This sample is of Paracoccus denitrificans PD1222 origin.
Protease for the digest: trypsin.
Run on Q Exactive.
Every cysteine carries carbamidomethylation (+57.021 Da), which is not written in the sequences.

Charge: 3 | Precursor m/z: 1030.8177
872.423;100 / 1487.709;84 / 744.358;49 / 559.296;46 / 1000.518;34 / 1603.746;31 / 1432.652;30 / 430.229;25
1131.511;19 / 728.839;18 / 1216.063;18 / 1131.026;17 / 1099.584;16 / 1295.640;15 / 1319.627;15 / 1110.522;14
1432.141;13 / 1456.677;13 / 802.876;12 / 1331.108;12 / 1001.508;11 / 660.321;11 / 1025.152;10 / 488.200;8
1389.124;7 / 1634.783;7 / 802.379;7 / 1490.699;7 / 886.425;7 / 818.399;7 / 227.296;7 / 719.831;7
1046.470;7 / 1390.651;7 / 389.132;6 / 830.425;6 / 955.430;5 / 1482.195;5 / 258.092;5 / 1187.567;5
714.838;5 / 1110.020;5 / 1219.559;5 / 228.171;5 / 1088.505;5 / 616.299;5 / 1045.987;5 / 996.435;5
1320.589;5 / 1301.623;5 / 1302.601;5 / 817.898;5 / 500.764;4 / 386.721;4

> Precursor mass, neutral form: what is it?
Mass (neutral) 3089.431 Da, computed as (m/z − 1.00728) × 3.

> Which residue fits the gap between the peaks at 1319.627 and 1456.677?
The match is histidine (H): gap 137.050, residue mass 137.059.

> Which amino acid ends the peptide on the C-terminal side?
R (arginine).

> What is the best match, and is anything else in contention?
{"KVSDTEGLSDWTHFPCMVKPTDAQGQR": "99%"}

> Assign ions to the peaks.
228.17 b2, 258.09 internal PC, 389.13 internal PCM, 430.23 b4, 488.20 internal PCMV, 500.76 y9 2+, 559.30 y5, 616.30 internal PCMVK, 660.32 b6, 719.83 b13-H2O 2+, 728.84 b13 2+, 744.36 y13 2+, 802.38 b14 2+, 802.88 b14 2+ isotope, 817.90 y14 2+, 818.40 y14 2+ isotope, 830.43 b8, 872.42 y8, 886.43 y15 2+, 996.44 b17 2+, 1000.52 y9, 1025.15 parent-NH3 3+, 1099.58 y10, 1110.02 b19 2+, 1131.03 y19 2+, 1187.57 y20 2+, 1216.06 y21 2+, 1302.60 b12-NH3, 1319.63 b12, 1331.11 y23 2+, 1390.65 y12, 1432.14 y25 2+, 1432.65 y25 2+ isotope, 1456.68 b13, 1487.71 y13, 1603.75 b14, 1634.78 y14

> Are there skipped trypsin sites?
1 missed, following K1.

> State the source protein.
ATP-dependent carboxylate-amine ligase domain protein, ATP-grasp (Pden_3552, A1B7X8), residues 124 to 150.